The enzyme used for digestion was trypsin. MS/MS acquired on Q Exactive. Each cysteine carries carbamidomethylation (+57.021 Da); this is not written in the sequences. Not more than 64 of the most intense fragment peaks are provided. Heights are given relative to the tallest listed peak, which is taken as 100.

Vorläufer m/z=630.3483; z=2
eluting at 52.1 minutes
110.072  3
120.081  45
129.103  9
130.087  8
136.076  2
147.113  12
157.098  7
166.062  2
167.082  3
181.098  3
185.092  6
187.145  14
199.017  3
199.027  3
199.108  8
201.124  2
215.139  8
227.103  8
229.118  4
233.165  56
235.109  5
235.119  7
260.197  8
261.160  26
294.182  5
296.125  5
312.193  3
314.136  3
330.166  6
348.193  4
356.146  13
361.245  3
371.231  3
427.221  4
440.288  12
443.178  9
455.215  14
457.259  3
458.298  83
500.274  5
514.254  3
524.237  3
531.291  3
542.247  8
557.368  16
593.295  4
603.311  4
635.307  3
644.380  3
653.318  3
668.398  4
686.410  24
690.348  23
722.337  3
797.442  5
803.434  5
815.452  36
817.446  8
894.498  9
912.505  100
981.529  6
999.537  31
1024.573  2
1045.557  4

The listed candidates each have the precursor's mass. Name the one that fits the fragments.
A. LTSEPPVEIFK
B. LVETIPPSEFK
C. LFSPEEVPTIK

It is C, LFSPEEVPTIK. Count of matched b and y ions: 4 for A, 3 for B and 12 for C.

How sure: firm, 99%
Fragment ions: 120.081 (immonium F) | 129.103 (y(1)-18) | 130.087 (y(1)-17) | 147.113 (y(1)) | 157.098 (SP-28 internal) | 167.082 (SP-18 internal) | 181.098 (PT-18 internal) | 185.092 (SP internal) | 199.108 (PT internal) | 201.124 (EV-28 internal) | 227.103 (PE internal) | 229.118 (EV internal) | 233.165 (a(2)) | 235.109 (FS internal) | 260.197 (y(2)) | 261.160 (b(2)) | 294.182 (PTI-18 internal) | 296.125 (SPE-18 internal) | 312.193 (PTI internal) | 314.136 (SPE internal) | 348.193 (b(3)) | 356.146 (PEE internal) | 361.245 (y(3)) | 427.221 (EVPT internal) | 440.288 (y(4)-18) | 443.178 (SPEE internal) | 455.215 (PEEV internal) | 458.298 (y(4)) | 500.274 (y(9)^2) | 557.368 (y(5)) | 653.318 (PEEVPT internal) | 668.398 (y(6)-18) | 686.410 (y(6)) | 797.442 (y(7)-18) | 815.452 (y(7)) | 894.498 (y(8)-18) | 912.505 (y(8)) | 981.529 (y(9)-18) | 999.537 (y(9))
Apparently also in the isolation window: TLDITIGGNLDK [z=2] - 215.139 (b(2)) | 330.166 (b(3)) | 603.311 (y(6)) | 817.446 (y(8)) | 1045.557 (y(10))